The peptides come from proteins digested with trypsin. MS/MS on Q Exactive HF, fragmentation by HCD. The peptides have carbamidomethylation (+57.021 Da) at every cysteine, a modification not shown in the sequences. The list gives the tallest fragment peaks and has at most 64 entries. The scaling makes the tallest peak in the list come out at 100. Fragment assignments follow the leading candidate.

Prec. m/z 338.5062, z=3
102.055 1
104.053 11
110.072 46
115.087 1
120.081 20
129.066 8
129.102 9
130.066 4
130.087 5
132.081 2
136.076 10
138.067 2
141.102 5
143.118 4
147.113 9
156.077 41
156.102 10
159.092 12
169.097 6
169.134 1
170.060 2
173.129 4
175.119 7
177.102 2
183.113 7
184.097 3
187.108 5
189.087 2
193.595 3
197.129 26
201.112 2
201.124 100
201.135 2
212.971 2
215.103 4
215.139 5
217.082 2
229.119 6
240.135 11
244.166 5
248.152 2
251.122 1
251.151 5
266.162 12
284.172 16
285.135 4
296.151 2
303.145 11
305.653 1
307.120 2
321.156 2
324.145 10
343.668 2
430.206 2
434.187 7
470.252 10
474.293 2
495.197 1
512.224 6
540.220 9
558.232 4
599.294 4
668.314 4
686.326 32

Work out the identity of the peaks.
{"147.11": "y1", "284.17": "y2", "470.25": "y3", "599.29": "y4", "686.33": "y5", "343.67": "y5++", "215.10": "b2", "129.10": "y1-H2O", "130.09": "y1-NH3", "266.16": "y2-H2O", "668.31": "y5-H2O", "187.11": "a2", "540.22": "int(SEWH)", "102.06": "imm E", "110.07": "imm H", "159.09": "imm W"}

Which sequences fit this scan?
{"VDISEWHK": 0.99}

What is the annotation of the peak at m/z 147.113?
m/z 147.113 = y1; the last residue (K), charge 1+.

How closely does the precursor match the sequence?
The calculated value is m/z 338.5065, and the resulting error is -1.0 ppm.